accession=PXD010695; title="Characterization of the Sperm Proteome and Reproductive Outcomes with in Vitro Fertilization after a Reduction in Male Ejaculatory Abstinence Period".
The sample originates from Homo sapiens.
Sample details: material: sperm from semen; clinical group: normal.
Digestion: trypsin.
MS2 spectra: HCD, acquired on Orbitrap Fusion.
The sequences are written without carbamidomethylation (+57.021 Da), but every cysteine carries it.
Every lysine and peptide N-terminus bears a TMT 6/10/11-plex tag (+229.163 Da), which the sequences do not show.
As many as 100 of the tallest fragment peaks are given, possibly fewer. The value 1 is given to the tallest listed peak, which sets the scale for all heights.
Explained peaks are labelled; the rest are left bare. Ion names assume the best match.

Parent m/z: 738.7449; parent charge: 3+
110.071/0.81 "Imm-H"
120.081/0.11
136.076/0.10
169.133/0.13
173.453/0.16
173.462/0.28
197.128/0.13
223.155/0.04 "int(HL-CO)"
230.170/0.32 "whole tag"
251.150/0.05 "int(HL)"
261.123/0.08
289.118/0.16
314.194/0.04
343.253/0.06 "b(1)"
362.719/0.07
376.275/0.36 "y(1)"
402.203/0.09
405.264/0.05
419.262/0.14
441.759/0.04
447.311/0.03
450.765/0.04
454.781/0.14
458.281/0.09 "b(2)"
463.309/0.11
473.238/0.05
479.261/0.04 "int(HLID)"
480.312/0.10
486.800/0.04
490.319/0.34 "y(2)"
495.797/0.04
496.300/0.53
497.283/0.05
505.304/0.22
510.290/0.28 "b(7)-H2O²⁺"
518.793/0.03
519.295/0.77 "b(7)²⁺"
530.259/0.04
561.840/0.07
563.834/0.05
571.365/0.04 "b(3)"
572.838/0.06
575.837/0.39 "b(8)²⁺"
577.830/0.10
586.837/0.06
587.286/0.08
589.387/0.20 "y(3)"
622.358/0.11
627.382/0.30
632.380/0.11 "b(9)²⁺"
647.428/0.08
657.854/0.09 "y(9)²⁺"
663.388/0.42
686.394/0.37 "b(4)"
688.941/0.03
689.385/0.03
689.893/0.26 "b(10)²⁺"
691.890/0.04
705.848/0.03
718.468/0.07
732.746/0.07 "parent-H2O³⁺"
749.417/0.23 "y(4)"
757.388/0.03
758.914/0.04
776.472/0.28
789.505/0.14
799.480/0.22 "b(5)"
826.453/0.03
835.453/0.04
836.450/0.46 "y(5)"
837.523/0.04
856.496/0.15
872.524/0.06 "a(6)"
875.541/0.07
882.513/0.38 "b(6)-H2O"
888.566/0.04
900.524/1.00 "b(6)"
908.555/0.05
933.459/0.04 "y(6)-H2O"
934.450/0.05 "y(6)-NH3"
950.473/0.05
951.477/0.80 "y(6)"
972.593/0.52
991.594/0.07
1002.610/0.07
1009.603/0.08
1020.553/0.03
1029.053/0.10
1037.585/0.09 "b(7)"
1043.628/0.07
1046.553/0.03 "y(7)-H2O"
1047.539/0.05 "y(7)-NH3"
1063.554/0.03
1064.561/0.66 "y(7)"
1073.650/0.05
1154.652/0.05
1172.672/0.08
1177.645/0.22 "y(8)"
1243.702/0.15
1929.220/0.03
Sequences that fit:
1. LDIDLTHLIDSCVNK, 99%
PTMs: only the fixed ones | Molecular formula: C91[13C]8H166N22[15N]2O30S | Calculated mass: 2213.2131 Da | Precursor mass error: -0.1 ppm | Intensity explained: 57% | Species: Homo sapiens | Precursor neutral mass: 2213.213 Da | Stretches of unproven order: none
Likely interfering peptide: IHFPLATYAPVISAEK [z=3] - b(2) at 480.31; b(3) at 627.38; y(4) at 663.39; y(5) at 776.47; b(5) at 837.52; y(6) at 875.54; b(6) at 908.56; y(7) at 972.59; b(7) at 1009.60; y(8) at 1043.63; b(8) at 1172.67; b(9) at 1243.70